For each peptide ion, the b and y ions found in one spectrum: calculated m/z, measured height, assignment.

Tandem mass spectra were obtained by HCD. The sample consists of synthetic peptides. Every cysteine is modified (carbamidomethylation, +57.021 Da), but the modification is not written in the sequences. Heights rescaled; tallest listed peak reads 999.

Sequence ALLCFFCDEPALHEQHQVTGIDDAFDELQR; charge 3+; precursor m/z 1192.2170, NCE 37
MZ = 175.119; rel = 350; ann = y1
MZ = 185.128; rel = 999; ann = b2
MZ = 298.213; rel = 360; ann = b3
MZ = 303.178; rel = 90; ann = y2
MZ = 416.262; rel = 280; ann = y3
MZ = 458.243; rel = 110; ann = b4
MZ = 545.304; rel = 849; ann = y4
MZ = 605.312; rel = 30; ann = b5
MZ = 660.331; rel = 170; ann = y5
MZ = 807.400; rel = 110; ann = y6
MZ = 878.437; rel = 829; ann = y7
MZ = 993.464; rel = 490; ann = y8
MZ = 1069.499; rel = 80; ann = y18++
MZ = 1108.491; rel = 230; ann = y9
MZ = 1126.041; rel = 60; ann = y19++
MZ = 1156.480; rel = 30; ann = b9
MZ = 1161.559; rel = 30; ann = y20++
MZ = 1210.085; rel = 150; ann = y21++
MZ = 1221.575; rel = 90; ann = y10
MZ = 1274.607; rel = 40; ann = y22++
MZ = 1278.596; rel = 230; ann = y11
MZ = 1379.644; rel = 430; ann = y12
MZ = 1478.712; rel = 230; ann = y13
MZ = 1606.771; rel = 140; ann = y14
MZ = 1743.830; rel = 90; ann = y15

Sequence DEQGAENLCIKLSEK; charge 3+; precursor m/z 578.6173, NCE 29
MZ = 147.113; rel = 100; ann = y1
MZ = 245.077; rel = 380; ann = b2
MZ = 276.155; rel = 20; ann = y2
MZ = 302.687; rel = 10; ann = y5++
MZ = 363.187; rel = 140; ann = y3
MZ = 373.135; rel = 110; ann = b3
MZ = 430.157; rel = 50; ann = b4
MZ = 439.244; rel = 70; ann = y7++
MZ = 476.271; rel = 110; ann = y4
MZ = 495.786; rel = 100; ann = y8++
MZ = 501.194; rel = 20; ann = b5
MZ = 552.808; rel = 190; ann = y9++
MZ = 604.366; rel = 110; ann = y5
MZ = 617.329; rel = 240; ann = y10++
MZ = 652.848; rel = 170; ann = y11++
MZ = 681.358; rel = 999; ann = y12++
MZ = 717.451; rel = 80; ann = y6
MZ = 745.388; rel = 280; ann = y13++
MZ = 877.481; rel = 220; ann = y7
MZ = 990.565; rel = 80; ann = y8
MZ = 1104.608; rel = 60; ann = y9
MZ = 1233.651; rel = 20; ann = y10

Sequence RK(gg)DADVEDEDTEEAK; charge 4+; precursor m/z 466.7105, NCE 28
MZ = 147.113; rel = 280; ann = y1
MZ = 218.150; rel = 400; ann = y2
MZ = 257.640; rel = 40; ann = b3++
MZ = 289.145; rel = 170; ann = y5++
MZ = 347.193; rel = 360; ann = y3
MZ = 350.672; rel = 300; ann = b5++
MZ = 400.206; rel = 410; ann = b6++
MZ = 464.728; rel = 330; ann = b7++
MZ = 476.235; rel = 779; ann = y4
MZ = 514.273; rel = 160; ann = b3
MZ = 522.241; rel = 729; ann = b8++
MZ = 577.283; rel = 999; ann = y5
MZ = 585.310; rel = 170; ann = b4
MZ = 586.763; rel = 230; ann = b9++
MZ = 644.276; rel = 190; ann = b10++
MZ = 692.310; rel = 699; ann = y6
MZ = 700.337; rel = 819; ann = b5
MZ = 799.406; rel = 420; ann = b6
MZ = 821.352; rel = 90; ann = y7
MZ = 928.448; rel = 230; ann = b7
MZ = 936.379; rel = 180; ann = y8
MZ = 1043.475; rel = 100; ann = b8

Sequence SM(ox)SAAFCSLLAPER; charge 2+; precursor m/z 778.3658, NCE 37
MZ = 175.119; rel = 460; ann = y1
MZ = 235.075; rel = 90; ann = b2
MZ = 304.162; rel = 40; ann = y2
MZ = 322.107; rel = 210; ann = b3
MZ = 393.144; rel = 210; ann = b4
MZ = 401.214; rel = 629; ann = y3
MZ = 464.181; rel = 80; ann = b5
MZ = 472.251; rel = 519; ann = y4
MZ = 585.336; rel = 270; ann = y5
MZ = 698.420; rel = 150; ann = y6
MZ = 785.452; rel = 400; ann = y7
MZ = 945.482; rel = 639; ann = y8
MZ = 1092.551; rel = 999; ann = y9
MZ = 1163.588; rel = 480; ann = y10
MZ = 1234.625; rel = 370; ann = y11
MZ = 1321.657; rel = 40; ann = y12

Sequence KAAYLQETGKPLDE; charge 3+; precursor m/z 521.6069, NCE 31
MZ = 148.060; rel = 609; ann = y1
MZ = 200.139; rel = 40; ann = b2
MZ = 263.087; rel = 569; ann = y2
MZ = 271.176; rel = 110; ann = b3
MZ = 274.166; rel = 70; ann = b5++
MZ = 338.195; rel = 110; ann = b6++
MZ = 376.171; rel = 20; ann = y3
MZ = 380.198; rel = 160; ann = y7++
MZ = 402.716; rel = 50; ann = b7++
MZ = 434.240; rel = 999; ann = b4
MZ = 444.719; rel = 20; ann = y8++
MZ = 453.240; rel = 40; ann = b8++
MZ = 473.224; rel = 849; ann = y4
MZ = 547.324; rel = 999; ann = b5
MZ = 594.325; rel = 40; ann = b11++
MZ = 601.319; rel = 130; ann = y5
MZ = 658.341; rel = 659; ann = y6
MZ = 675.382; rel = 340; ann = b6
MZ = 708.380; rel = 160; ann = b13++
MZ = 759.388; rel = 509; ann = y7
MZ = 804.425; rel = 190; ann = b7
MZ = 888.431; rel = 340; ann = y8
MZ = 905.473; rel = 20; ann = b8
MZ = 962.494; rel = 30; ann = b9
MZ = 1090.589; rel = 30; ann = b10

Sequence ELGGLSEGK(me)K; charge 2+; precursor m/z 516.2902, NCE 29
MZ = 147.113; rel = 50; ann = y1
MZ = 243.134; rel = 150; ann = b2
MZ = 289.223; rel = 20; ann = y2
MZ = 300.155; rel = 20; ann = b3
MZ = 338.205; rel = 40; ann = y6++
MZ = 346.245; rel = 160; ann = y3
MZ = 357.177; rel = 40; ann = b4
MZ = 366.716; rel = 70; ann = y7++
MZ = 395.227; rel = 509; ann = y8++
MZ = 451.769; rel = 250; ann = y9++
MZ = 470.261; rel = 10; ann = b5
MZ = 475.287; rel = 100; ann = y4
MZ = 562.320; rel = 589; ann = y5
MZ = 675.404; rel = 90; ann = y6
MZ = 732.425; rel = 130; ann = y7
MZ = 789.446; rel = 999; ann = y8
MZ = 885.468; rel = 30; ann = b9
MZ = 902.531; rel = 20; ann = y9

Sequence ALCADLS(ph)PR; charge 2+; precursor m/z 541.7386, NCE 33
MZ = 175.119; rel = 120; ann = y1
MZ = 185.128; rel = 300; ann = b2
MZ = 272.172; rel = 999; ann = y2
MZ = 345.159; rel = 210; ann = b3
MZ = 439.170; rel = 120; ann = y3
MZ = 449.678; rel = 200; ann = y7++
MZ = 506.220; rel = 10; ann = y8++
MZ = 531.223; rel = 20; ann = b5
MZ = 552.254; rel = 140; ann = y4
MZ = 667.281; rel = 330; ann = y5
MZ = 738.318; rel = 420; ann = y6
MZ = 898.349; rel = 310; ann = y7